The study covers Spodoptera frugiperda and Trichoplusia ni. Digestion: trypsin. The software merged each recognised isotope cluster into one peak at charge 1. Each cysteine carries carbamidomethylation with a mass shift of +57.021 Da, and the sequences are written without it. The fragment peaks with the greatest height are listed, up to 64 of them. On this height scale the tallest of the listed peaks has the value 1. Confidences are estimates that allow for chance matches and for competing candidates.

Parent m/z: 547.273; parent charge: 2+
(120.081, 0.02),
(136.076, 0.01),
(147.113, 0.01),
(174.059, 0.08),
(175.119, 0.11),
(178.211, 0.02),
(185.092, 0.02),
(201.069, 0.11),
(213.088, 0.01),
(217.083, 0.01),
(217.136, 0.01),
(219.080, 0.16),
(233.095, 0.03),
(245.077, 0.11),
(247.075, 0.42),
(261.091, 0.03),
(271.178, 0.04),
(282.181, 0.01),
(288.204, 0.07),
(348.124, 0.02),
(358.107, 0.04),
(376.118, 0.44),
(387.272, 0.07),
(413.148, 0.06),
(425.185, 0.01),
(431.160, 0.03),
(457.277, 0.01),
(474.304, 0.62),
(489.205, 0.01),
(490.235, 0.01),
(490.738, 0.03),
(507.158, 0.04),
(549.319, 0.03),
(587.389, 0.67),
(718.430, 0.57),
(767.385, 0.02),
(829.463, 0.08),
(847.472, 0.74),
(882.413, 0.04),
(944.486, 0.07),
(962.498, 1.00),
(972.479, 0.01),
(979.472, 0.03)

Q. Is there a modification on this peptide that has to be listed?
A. No modifications to list.

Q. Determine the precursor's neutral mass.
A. Neutral mass: 1092.531 Da; formula: (m/z − 1.00728) × 2.

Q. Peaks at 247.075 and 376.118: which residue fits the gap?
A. The observed gap, 129.043, agrees with the residue mass of glutamate (E), 129.043.

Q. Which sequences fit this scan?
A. MDEMLSVIR
Est. probability: 99%

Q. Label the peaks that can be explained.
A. y(1) (175.119) | int(DE-CO) (217.083) | a(2) (219.080) | int(EM-CO) (233.095) | int(DE) (245.077) | b(2) (247.075) | int(EM) (261.091) | y(2)-NH3 (271.178) | y(2) (288.204) | a(3) (348.124) | b(3)-H2O (358.107) | b(3) (376.118) | y(3) (387.272) | y(4)-NH3 (457.277) | y(4) (474.304) | int(DEML) (489.205) | b(4) (507.158) | y(5) (587.389) | y(6) (718.430) | y(7)-H2O (829.463) | y(7) (847.472) | y(8)-H2O (944.486) | y(8) (962.498)

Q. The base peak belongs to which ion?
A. m/z 962.498 is identified as y(8), representing the last 8 residues (DEMLSVIR), charge 1+.

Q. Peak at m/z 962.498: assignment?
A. m/z 962.498 is labelled y(8), which refers to the last 8 residues (DEMLSVIR), charge 1+.

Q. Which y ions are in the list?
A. y1, y2, y3, y4, y5, y6, y7 and y8.